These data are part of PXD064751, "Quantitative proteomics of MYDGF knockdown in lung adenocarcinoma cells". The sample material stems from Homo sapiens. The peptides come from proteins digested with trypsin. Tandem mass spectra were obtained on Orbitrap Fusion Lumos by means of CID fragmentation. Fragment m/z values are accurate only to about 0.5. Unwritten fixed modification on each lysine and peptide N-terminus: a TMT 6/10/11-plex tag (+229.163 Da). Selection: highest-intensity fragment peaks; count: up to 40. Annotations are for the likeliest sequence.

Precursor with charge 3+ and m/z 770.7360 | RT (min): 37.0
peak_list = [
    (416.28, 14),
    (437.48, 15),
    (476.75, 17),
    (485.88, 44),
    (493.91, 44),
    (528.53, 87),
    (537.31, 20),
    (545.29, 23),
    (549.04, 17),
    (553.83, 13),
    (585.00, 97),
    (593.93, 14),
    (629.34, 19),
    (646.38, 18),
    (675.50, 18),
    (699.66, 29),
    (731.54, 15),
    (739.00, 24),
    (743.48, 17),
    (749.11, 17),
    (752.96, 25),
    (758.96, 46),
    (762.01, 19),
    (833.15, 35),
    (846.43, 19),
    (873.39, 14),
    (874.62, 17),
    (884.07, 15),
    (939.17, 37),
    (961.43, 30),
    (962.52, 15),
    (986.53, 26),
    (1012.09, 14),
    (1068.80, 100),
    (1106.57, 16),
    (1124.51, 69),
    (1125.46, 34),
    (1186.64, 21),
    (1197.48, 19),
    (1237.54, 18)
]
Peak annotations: y3 at 416.28 | b8 2+ at 493.91 | b9-H2O 2+ at 528.53 | b9 2+ at 537.31 | y4 at 545.29 | y9-H2O 2+ at 553.83 | b10-H2O 2+ at 585.00 | b10 2+ at 593.93 | b5 at 629.34 | y5 at 646.38 | b11 2+ at 675.50 | b14 2+ at 833.15 | y7 at 846.43 | b7 at 873.39 | b15-H2O 2+ at 874.62 | b16-H2O 2+ at 939.17 | y8 at 961.43 | y8 isotope at 962.52 | b8 at 986.53 | b17 2+ at 1012.09 | b18 2+ at 1068.80 | y9 at 1124.51 | y9 isotope at 1125.46 | b10 at 1186.64 | y10 at 1237.54
Match: TLAGGPM(+15.99)ISIYDAETEQLR (firm)
Modified residues: oxidation on M7
Elemental formula: C97[13C]4H165N24[15N]O34S
Calculated mass: 2309.1776 Da
Explained intensity: 71%
Bond coverage: 12 of 18
Measured neutral mass: 2309.186 Da